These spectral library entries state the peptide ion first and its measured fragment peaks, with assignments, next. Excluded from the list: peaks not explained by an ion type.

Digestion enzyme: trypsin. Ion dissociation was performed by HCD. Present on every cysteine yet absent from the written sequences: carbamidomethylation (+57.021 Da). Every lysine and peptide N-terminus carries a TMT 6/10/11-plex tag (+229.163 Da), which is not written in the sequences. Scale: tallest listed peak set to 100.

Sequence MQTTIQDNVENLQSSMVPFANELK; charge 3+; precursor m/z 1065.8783
120.080 6 immonium F
198.086 5 internal-QS-H2O
200.138 8 internal-NL-CO
216.096 7 internal-QS
217.132 13 internal-PF-CO
228.133 6 internal-NL
230.075 6 internal-DN
230.169 37 intact tag
242.148 7 internal-IQ
244.091 16 internal-QD
245.127 10 internal-PF
316.163 5 internal-PFA
343.159 4 internal-NVE
357.174 8 internal-IQD
358.133 7 internal-QDN
361.208 8 b1
376.273 37 y1
489.266 13 b2
489.356 25 y2
524.302 4 y7^2
559.246 6 internal-PFANE
590.312 15 b3
600.386 4 y3-H2O
618.398 11 y3
663.365 4 a4
673.349 12 b4-H2O
691.359 44 b4
732.439 19 y4
776.448 7 a5
786.434 9 b5-H2O
803.477 21 y5
804.439 55 b5
932.499 28 b6
950.543 10 y6
1047.522 22 b7
1047.597 100 y7
1146.663 13 y8
1161.567 33 b8
1232.639 4 a9
1260.634 18 b9
1389.676 14 b10
1451.763 4 y11
1452.767 5 y11 isotope
1503.719 10 b11
Confidence in the match: very strong, 99%

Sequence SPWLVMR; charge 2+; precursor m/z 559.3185
158.091 26 y1-NH3
159.090 20 immonium W
175.118 85 y1
213.158 5 internal-LV
230.169 100 intact tag
256.143 42 internal-PW-CO
272.174 6 internal-WL-CO
284.138 92 internal-PW
289.131 27 y2-NH3
289.205 36 a1
300.169 5 internal-WL
306.158 12 y2
317.200 53 b1
388.199 11 y3-NH3
397.221 45 internal-PWL
405.226 8 y3
496.289 18 internal-PWLV
501.283 5 y4-NH3
518.308 9 y4
572.334 33 a3
600.330 87 b3
685.418 24 a4
704.386 16 y5
713.413 59 b4
784.411 7 y6-NH3
801.437 35 y6
812.479 9 b5
Confidence in the match: very strong, 99%

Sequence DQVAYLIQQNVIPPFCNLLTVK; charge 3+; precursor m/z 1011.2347
120.080 14 immonium F
136.075 23 immonium Y
183.148 7 internal-IP-CO
211.143 6 internal-IP
217.132 7 internal-PF-CO
230.169 41 intact tag
242.149 10 internal-IQ
243.107 10 internal-QN
245.127 15 internal-PF
257.123 10 internal-QQ
342.177 9 internal-QNV
345.195 9 b1
371.165 6 internal-QQN
376.274 44 y1
473.253 15 b2
475.341 15 y2
502.209 5 internal-PPFC
544.326 8 a3
572.320 25 b3
576.388 28 y3
616.251 7 internal-PPFCN
643.357 61 b4
689.471 24 y4
709.402 37 y10^2
709.904 43 y10^2 isotope
729.334 11 internal-PPFCNL
778.424 11 a5
802.554 8 y5
806.418 98 b5
891.508 8 a6
916.595 6 y6
919.502 100 b6
1032.586 50 b7
1076.627 6 y7
1160.644 16 b8
1320.747 8 y9
1402.748 8 b10
1417.797 36 y10
1418.800 45 y10 isotope
Confidence in the match: very strong, 99%

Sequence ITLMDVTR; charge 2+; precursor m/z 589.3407
158.091 8 y1-NH3
175.118 28 y1
230.169 100 intact tag
259.138 15 y2-NH3
276.165 5 y2
315.257 13 a1
343.252 14 b1
357.223 3 y3-H2O
375.233 38 y3
444.299 14 b2
461.204 5 internal-TLMD
490.259 3 y4
529.389 3 a3
557.381 15 b3
621.298 3 y5
688.421 9 b4
734.383 3 y6
803.446 54 b5
835.427 18 y7
902.518 4 b6
Confidence in the match: very strong, 99%

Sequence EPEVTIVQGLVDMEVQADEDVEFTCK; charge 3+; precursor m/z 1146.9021
120.080 10 immonium F
186.086 14 internal-QG
219.078 6 internal-DM-CO
228.133 25 internal-VQ
230.169 33 intact tag
245.075 7 internal-DE
247.073 11 internal-DM
261.089 10 internal-ME
285.154 13 internal-VQG
299.169 9 internal-QGL
331.215 7 a1
359.211 30 b1
360.100 8 internal-DED
376.114 10 internal-DME
376.273 35 y1
475.181 9 internal-VDME
536.303 32 y2
585.306 22 b3
637.349 38 y3
656.376 8 a4
684.371 30 b4
767.406 23 b5-H2O
784.416 46 y4
785.418 73 b5
870.506 11 a6
880.491 17 b6-H2O
895.448 8 y5-H2O
898.500 100 b6
913.457 40 y5
997.569 67 b7
1012.525 19 y6
1125.627 29 b8
1127.547 17 y7
1182.646 25 b9
1256.594 12 y8
1295.735 13 b10
1371.620 21 y9
1394.806 8 b11
1442.656 16 y10
1443.653 18 y10 isotope
1509.821 10 b12
1553.699 7 y11-NH3
Confidence in the match: very strong, 99%